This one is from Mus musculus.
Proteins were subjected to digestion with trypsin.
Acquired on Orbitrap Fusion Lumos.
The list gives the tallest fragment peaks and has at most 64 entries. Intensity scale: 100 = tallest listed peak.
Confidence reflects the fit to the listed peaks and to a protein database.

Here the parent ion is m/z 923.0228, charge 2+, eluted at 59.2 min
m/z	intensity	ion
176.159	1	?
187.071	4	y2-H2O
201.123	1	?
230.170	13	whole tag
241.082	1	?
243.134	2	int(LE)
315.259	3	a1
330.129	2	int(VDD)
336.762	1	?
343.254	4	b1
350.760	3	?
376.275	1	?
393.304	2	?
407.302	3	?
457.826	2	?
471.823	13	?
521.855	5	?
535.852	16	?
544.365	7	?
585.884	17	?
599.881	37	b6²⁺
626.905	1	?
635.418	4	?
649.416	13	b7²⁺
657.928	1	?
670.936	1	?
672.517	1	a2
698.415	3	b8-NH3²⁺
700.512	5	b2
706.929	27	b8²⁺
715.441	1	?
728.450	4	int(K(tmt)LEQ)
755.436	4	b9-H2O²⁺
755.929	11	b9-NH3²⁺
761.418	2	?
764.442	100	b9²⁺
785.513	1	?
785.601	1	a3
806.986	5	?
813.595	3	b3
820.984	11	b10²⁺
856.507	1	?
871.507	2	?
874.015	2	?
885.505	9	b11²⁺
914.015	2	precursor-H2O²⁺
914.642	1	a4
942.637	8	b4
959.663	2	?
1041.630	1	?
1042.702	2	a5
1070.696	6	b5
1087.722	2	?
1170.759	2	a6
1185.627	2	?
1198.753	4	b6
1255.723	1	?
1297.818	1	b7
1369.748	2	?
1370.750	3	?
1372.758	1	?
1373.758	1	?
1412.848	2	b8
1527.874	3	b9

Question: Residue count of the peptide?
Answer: Length: 12 residues.

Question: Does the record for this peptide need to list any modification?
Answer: Yes, a TMT 6/10/11-plex tag on the N-terminus and a TMT 6/10/11-plex tag on K2.

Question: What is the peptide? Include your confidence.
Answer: (tmt)-IK(tmt)LEQQVDDLEG [99%]

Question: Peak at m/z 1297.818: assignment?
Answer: mz=1297.818; ion=b7; description=the first 7 residues (IKLEQQV), charge 1+

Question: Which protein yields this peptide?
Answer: Myosin-2 (Myh2, G3UW82), residues 1032 to 1043 (shared; other genes: 1).